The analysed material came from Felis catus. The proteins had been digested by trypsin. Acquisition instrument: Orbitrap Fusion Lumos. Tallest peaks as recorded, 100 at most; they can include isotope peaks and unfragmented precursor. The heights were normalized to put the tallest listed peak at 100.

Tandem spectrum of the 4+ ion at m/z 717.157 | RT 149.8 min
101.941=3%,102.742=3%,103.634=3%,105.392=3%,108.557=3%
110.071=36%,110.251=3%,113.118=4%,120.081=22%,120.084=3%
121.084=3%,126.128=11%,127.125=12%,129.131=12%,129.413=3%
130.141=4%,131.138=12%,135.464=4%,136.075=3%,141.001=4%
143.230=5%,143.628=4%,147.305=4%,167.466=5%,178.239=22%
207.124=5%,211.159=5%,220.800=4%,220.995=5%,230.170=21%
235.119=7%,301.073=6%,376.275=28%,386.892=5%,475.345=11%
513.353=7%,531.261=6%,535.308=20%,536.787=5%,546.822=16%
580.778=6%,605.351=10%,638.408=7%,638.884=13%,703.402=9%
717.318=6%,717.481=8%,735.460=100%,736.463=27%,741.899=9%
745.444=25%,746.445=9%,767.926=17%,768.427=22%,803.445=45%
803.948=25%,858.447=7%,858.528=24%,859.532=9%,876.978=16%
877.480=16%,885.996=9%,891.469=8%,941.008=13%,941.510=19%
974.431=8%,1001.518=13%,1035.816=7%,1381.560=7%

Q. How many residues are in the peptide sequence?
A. It contains 21 residues.

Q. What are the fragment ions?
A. 376.275 [y1], 475.345 [y2], 638.408 [y3], 735.460 [y4], 535.308 [b3], 745.444 [b5], 858.528 [b6], 546.822 [b8^2+], 638.884 [b10^2+], 703.402 [b11^2+], 767.926 [b12^2+], 803.445 [b13^2+], 876.978 [b14^2+], 941.008 [b15^2+], 207.124 [int(PH-28)], 235.119 [int(PH)], 110.071 [immonium H], 120.081 [immonium F], 136.075 [immonium Y], 230.170 [tag ion], 126.128 [reporter ion], 127.125 [reporter ion], 129.131 [reporter ion], 130.141 [reporter ion], 131.138 [reporter ion], 121.084 [immonium F M+1], 736.463 [y4 M+1], 746.445 [b5 M+1], 768.427 [b12^2+ M+1], 803.948 [b13^2+ M+1], 859.532 [b6 M+1], 877.480 [b14^2+ M+1], 941.510 [b15^2+ M+1]

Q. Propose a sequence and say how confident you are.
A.
- (tmt)-SFAPILPHLAEEAFQHIPYVK(tmt) - secure

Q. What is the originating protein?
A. isoleucine--tRNA ligase (IARS2, A0ABI7W322), residues 860 to 880.

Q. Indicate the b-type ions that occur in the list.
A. b3, b5, b6, b8, b10, b11, b12, b13, b14 and b15.